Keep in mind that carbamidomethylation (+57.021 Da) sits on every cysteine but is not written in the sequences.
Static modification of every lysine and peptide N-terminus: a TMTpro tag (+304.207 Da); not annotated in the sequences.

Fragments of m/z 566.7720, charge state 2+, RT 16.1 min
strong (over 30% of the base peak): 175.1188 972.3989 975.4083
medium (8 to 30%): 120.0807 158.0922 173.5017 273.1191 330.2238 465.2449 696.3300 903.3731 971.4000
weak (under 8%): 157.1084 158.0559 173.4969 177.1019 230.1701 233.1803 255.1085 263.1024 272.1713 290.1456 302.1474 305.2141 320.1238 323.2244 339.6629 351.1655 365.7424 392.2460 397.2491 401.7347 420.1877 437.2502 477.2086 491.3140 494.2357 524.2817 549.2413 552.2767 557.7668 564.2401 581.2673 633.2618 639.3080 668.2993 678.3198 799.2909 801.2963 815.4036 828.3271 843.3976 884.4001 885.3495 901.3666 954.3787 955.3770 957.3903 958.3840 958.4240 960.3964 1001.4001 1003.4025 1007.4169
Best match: CSSGFDR (99%)
Chemical formula: C40[13C]7H74N12[15N]2O16S | Calculated mass: 1131.5303 Da | Error: -0.8 ppm | Intensity explained: 49% | Bond coverage: 6 of 6 | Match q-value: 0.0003 | Observed mass: 1131.529 Da | Order not shown by the fragments: none
Ion assignments: 120.0807 -> immonium F | 157.1084 -> y1-H2O | 158.0922 -> y1-NH3 | 175.1188 -> y1 | 263.1024 -> int(FD) | 273.1191 -> y2-NH3 | 290.1456 -> y2 | 305.2141 -> intact tag | 320.1238 -> int(GFD) | 420.1877 -> y3-NH3 | 437.2502 -> a1 | 465.2449 -> b1 | 477.2086 -> y4-NH3 | 494.2357 -> y4 | 524.2817 -> a2 | 552.2767 -> b2 | 557.7668 -> p-H2O++ | 564.2401 -> y5-NH3 | 581.2673 -> y5 | 639.3080 -> b3 | 668.2993 -> y6 | 678.3198 -> b4-H2O | 696.3300 -> b4 | 815.4036 -> a5 | 843.3976 -> b5 | 958.4240 -> b6

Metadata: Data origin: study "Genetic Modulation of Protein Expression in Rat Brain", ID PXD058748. Sample from Rattus norvegicus. Proteins were proteolysed with trypsin. The mass spectrometer used was Orbitrap Fusion, with HCD as the fragmentation method.